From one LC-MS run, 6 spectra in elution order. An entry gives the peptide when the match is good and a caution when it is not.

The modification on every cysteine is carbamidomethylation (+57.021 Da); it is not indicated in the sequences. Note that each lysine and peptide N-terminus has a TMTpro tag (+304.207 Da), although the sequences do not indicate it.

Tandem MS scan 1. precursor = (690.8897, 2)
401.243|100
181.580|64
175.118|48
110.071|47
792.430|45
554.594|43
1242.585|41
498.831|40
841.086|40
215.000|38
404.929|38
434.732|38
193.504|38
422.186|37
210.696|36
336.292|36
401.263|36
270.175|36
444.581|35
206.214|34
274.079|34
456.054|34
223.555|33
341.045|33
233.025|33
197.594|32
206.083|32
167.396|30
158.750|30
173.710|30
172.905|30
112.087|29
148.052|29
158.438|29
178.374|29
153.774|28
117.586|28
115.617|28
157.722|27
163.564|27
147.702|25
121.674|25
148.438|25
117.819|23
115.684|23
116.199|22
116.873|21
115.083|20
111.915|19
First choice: not identified

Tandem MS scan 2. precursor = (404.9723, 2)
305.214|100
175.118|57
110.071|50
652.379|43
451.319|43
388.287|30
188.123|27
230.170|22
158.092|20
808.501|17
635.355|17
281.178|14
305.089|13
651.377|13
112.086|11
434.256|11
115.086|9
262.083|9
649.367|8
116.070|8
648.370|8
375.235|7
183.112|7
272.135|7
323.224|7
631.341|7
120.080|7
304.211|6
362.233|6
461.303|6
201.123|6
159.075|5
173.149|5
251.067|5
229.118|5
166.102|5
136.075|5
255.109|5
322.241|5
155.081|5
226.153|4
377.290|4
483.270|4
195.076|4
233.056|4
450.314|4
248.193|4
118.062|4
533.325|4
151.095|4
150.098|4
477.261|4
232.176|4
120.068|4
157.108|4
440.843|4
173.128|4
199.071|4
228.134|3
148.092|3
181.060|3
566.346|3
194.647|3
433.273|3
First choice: unassigned

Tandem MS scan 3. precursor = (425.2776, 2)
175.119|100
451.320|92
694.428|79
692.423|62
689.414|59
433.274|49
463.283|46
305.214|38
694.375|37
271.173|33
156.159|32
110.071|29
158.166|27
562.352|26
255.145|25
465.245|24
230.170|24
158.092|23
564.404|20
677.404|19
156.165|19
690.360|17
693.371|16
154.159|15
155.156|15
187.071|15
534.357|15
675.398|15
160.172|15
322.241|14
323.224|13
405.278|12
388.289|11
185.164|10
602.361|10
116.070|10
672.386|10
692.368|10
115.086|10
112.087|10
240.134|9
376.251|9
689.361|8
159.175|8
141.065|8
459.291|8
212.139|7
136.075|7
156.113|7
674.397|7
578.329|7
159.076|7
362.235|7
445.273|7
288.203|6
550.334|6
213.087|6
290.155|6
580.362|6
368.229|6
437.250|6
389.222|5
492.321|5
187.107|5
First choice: no reliable match

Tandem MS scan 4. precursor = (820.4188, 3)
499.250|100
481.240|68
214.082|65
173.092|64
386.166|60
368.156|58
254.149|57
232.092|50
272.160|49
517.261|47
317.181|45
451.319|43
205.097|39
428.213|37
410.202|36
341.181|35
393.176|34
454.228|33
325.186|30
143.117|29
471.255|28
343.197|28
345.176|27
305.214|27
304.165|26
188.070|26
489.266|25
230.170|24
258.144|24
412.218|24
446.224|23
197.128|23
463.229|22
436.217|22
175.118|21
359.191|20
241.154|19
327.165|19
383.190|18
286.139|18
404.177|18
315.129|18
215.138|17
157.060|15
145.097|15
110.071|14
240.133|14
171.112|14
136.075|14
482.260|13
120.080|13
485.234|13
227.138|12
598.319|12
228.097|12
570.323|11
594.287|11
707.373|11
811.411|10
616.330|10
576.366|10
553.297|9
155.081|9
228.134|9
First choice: unidentified

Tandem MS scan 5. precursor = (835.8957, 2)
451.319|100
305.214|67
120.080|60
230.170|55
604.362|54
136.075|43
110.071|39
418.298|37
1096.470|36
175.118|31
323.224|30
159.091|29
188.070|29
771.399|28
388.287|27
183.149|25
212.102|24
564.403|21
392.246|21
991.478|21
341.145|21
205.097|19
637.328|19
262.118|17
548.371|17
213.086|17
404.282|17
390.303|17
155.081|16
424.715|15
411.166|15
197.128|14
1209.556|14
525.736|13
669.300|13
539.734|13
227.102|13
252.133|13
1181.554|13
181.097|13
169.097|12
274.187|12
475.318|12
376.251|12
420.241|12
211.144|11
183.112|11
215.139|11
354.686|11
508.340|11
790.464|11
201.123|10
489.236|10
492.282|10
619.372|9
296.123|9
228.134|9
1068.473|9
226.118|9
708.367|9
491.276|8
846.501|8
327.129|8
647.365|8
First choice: unassigned

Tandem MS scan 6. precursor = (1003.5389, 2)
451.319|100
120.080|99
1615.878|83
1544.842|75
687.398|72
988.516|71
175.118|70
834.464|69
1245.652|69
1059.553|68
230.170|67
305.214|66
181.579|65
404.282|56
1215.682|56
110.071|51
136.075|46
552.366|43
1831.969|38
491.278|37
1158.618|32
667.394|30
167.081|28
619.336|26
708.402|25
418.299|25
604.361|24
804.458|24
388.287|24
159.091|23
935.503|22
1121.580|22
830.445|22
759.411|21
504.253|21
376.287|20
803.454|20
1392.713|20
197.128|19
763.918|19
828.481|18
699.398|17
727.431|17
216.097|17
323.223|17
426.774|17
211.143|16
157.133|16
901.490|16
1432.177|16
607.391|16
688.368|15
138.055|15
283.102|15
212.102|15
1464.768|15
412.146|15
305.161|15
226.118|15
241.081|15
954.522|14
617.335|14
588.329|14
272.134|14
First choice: no peptide assigned

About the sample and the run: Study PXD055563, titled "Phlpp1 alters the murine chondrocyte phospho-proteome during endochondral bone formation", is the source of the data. Species sampled: Mus musculus. Experimental condition: material: chondrocytes; extract: total protein (unenriched); fraction: 03. The peptides result from digestion with trypsin. Acquisition instrument: Orbitrap Fusion Lumos.